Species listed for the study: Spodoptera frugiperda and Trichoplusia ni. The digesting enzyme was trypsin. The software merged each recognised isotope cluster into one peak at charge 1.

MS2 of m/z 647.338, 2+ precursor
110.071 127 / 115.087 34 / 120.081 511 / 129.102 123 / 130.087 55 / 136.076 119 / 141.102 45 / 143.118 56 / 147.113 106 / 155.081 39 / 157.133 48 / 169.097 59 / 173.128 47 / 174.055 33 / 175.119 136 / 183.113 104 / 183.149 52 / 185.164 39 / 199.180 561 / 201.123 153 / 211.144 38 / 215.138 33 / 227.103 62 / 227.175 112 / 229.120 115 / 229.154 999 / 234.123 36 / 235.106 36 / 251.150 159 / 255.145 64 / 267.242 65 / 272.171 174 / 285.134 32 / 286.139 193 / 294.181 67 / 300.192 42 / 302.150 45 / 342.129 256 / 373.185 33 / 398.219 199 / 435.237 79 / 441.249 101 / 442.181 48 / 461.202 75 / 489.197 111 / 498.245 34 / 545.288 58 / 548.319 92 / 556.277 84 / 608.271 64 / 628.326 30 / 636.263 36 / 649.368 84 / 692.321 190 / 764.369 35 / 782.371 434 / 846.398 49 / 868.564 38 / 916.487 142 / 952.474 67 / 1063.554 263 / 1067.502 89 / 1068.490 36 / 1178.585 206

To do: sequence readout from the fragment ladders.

The neutral mass is 1292.661 Da for the 2+ precursor at m/z 647.338.

Reading the y ions from the C-terminus, with water plus a proton (19.018) as the start:
y1 147.113: +128.095 = K
y2 294.181: +147.068 = F
y3 441.249: +147.068 = F
y4 556.277: +115.028 = D
y6 782.371: +226.094 = a gap, perhaps E + P
y8 952.474: +170.103 = a gap, perhaps A + V, or G + L/I
y9 1067.502: +115.028 = D
Difference between MH+ and the last y ion: 226.17 = maybe L/I + L/I

From these steps alone: [226.17]D[170.103][226.094]DFFK.

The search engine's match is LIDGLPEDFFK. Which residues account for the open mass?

LI weighs 226.168, for the gap of 226.17.
GL weighs 170.106, for the gap of 170.103.
PE weighs 226.095, for the gap of 226.094.
Peptide mass: 1292.665 Da (calculated).

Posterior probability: 0.99
Fragment matches: imm. F (120.081) | y1-H2O (129.102) | y1-NH3 (130.087) | y1 (147.113) | a2 (199.180) | b2 (227.175) | internal-IDG (286.139) | y2 (294.181) | internal-PED (342.129) | y3 (441.249) | internal-PEDF (489.197) | y4 (556.277) | internal-PEDFF (636.263) | y6 (782.371) | y8 (952.474) | y9 (1067.502)